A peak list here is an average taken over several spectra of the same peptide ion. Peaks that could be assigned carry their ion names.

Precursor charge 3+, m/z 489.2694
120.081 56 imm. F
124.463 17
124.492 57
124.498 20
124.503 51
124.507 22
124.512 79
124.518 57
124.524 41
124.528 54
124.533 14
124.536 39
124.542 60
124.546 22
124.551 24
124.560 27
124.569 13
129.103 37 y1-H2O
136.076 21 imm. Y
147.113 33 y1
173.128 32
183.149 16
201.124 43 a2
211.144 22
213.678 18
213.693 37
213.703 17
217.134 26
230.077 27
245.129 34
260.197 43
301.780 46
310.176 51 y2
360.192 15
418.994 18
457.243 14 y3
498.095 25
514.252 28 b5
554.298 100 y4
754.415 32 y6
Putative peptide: VEGIDVVSLPFYK (moderate); else VEGVD[+14.0157]VVSLPFYK (very weak); else VE[+14.0157]GVDVVSLPFYK (very weak)

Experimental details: Taxon: Escherichia coli. Fragmentation method: HCD.